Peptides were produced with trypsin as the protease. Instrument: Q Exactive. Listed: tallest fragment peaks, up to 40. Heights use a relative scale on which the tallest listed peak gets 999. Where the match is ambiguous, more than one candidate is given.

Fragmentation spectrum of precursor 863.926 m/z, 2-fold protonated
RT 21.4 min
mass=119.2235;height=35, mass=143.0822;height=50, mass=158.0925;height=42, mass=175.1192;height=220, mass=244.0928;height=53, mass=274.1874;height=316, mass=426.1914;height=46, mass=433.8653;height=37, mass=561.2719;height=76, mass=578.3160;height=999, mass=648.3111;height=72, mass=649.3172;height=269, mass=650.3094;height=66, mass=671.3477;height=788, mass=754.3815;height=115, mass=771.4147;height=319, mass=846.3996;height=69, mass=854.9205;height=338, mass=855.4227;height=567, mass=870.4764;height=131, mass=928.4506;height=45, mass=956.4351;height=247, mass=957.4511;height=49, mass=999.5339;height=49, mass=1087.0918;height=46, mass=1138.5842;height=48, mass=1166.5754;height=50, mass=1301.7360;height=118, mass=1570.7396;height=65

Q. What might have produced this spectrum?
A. AAQDADREVPISGANGR 99%

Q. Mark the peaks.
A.
  578.3160 y(11)++
  671.3477 y(13)++
  855.4227 prec-NH3++
  854.9205 prec-H2O++
  771.4147 y(8)+
  956.4351 b(9)+
  175.1192 y(1)+
  870.4764 y(9)+
  754.3815 y(8)-NH3+
  561.2719 y(6)+
  244.0928 int(QD)
  143.0822 b(2)+
  1166.5754 b(11)+
  999.5339 y(10)+
  1138.5842 y(11)-NH3+
  928.4506 a(9)+
  158.0925 y(1)-NH3+

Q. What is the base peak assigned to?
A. Ion y(11)++ is the peak at m/z 578.3160: the last 11 residues (REVPISGANGR), charge 2+.

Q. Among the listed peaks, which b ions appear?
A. b2, b9 and b11.

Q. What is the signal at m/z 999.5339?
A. The signal at m/z 999.5339 corresponds to y(10)+, namely the last 10 residues (EVPISGANGR), charge 1+.